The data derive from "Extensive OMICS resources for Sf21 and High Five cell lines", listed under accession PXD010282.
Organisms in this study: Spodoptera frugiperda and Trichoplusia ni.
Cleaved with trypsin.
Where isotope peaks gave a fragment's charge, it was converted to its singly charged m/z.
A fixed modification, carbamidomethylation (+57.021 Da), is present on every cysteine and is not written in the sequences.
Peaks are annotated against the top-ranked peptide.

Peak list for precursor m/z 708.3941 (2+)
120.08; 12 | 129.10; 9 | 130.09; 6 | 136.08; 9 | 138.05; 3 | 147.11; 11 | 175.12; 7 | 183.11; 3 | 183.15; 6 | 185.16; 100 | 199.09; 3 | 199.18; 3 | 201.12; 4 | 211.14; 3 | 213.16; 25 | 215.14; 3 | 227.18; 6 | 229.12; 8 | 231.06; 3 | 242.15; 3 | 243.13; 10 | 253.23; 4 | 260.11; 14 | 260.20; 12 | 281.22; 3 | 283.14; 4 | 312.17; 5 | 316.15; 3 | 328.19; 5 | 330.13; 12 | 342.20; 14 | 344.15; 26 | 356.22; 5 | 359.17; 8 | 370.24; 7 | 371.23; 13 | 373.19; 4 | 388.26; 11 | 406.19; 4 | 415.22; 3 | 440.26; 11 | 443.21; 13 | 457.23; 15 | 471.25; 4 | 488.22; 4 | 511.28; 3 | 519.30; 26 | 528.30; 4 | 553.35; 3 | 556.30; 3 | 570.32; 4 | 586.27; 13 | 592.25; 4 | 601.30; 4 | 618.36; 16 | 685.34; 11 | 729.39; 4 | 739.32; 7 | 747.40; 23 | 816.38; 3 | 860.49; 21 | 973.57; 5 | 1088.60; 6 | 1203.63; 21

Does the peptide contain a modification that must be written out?
No, none to report.

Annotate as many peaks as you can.
- y1+, 147.11
- y2+, 260.20
- y3+, 388.26
- y4+, 519.30
- y5+, 618.36
- y6+, 747.40
- y7+, 860.49
- y8+, 973.57
- y9+, 1088.60
- y10+, 1203.63
- b2+, 213.16
- b3+, 328.19
- b4+, 443.21
- b5+, 556.30
- y1-H2O+, 129.10
- y1-NH3+, 130.09
- y3-H2O+, 370.24
- y3-NH3+, 371.23
- y6-H2O+, 729.39
- a2+, 185.16
- a4+, 415.22
- a5+, 528.30
- internal LL-CO, 199.18
- internal DL-CO, 201.12
- internal LE-CO, 215.14
- internal LL, 227.18
- internal DL, 229.12
- internal DD, 231.06
- internal QL, 242.15
- internal LE, 243.13
- internal MQ, 260.11
- internal VDD, 330.13
- internal DLL, 342.20
- internal DDL, 344.15
- internal LLE, 356.22
- internal VMQ, 359.17
- internal MQL, 373.19
- internal DDLL, 457.23
- internal EVMQ, 488.22

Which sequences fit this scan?
LVDDLLEVMQLK, probability 0.99

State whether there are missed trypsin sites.
It has none.

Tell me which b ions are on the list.
b2, b3, b4 and b5.

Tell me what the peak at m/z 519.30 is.
m/z 519.30: y4+, the last 4 residues (MQLK), charge 1+.

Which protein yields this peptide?
Selenoprotein O (LOC118275109, A0A9R0DTZ6, Spodoptera frugiperda), residues 406 to 417 (shared; other genes: 1).